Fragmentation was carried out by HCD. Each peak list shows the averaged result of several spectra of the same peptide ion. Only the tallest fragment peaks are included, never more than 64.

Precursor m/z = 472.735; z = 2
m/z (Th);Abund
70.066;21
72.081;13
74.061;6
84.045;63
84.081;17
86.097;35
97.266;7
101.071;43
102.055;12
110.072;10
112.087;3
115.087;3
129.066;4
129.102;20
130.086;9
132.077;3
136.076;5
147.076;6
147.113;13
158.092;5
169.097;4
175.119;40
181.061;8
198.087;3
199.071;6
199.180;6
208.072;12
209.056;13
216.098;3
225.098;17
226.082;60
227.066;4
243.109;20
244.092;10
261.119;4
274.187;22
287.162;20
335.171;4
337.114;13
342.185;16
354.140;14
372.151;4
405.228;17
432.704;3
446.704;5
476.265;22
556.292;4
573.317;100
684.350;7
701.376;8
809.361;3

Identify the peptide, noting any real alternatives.
ENQPAMVR (very high)

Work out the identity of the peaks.
175.119 y1, 274.187 y2, 405.228 y3, 476.265 y4, 573.317 y5, 287.162 y5++, 701.376 y6, 244.092 b2, 372.151 b3, 158.092 y1-NH3, 556.292 y5-NH3, 684.350 y6-NH3, 226.082 b2-H2O, 227.066 b2-NH3, 354.140 b3-H2O, 102.055 a1, 216.098 a2, 169.097 internal PA, 243.109 internal NQ, 70.066 immonium P, 72.081 immonium V, 84.045 immonium E-H2O, 101.071 immonium Q, 112.087 immonium R-NH3

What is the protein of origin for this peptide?
Uncharacterized metal-dependent hydrolase YcfH (ycfH, P0AFQ7), residues 218 to 225.

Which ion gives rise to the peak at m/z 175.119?
You are looking at y1 at m/z 175.119, which corresponds to the last residue (R), charge 1+.